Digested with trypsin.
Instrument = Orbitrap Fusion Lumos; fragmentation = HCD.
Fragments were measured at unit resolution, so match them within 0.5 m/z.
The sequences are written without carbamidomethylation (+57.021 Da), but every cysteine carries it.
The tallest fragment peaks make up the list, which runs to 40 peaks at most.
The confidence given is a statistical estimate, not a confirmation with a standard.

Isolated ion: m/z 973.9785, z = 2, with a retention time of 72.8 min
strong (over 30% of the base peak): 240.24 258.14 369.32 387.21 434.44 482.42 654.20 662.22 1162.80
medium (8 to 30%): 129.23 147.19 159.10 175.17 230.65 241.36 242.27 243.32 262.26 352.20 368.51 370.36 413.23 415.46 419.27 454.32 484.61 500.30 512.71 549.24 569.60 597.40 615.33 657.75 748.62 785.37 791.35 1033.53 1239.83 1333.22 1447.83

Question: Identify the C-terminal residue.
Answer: Lysine [K].

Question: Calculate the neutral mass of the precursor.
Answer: 1945.942 Da, obtained as 2 × (m/z − 1.00728).

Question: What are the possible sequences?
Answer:
- EQELDGLELEELDSSIK | 0.99

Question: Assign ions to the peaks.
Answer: y1 = 147.19, y4 = 434.44, y5 = 549.24, y6 = 662.22, y7 = 791.35, y9 = 1033.53, y10 = 1162.80, y13 = 1447.83, b2 = 258.14, b3 = 387.21, b4 = 500.30, b5 = 615.33, b7 = 785.37, y1-H2O = 129.23, y2-H2O = 242.27, b2-H2O = 240.24, b3-H2O = 369.32, b4-H2O = 482.42, b5-H2O = 597.40, b6-H2O = 654.20, b3-H2O isotope = 370.36

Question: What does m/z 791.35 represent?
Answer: That peak, m/z 791.35, is y7: the last 7 residues (ELDSSIK), charge 1+.

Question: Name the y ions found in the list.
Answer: y1, y4, y5, y6, y7, y9, y10 and y13.

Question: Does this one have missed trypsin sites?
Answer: There are none.

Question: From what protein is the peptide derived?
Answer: ABC-type organic anion transporter ABCA8B (Abca8b, Q8K440), residues 1595 to 1611.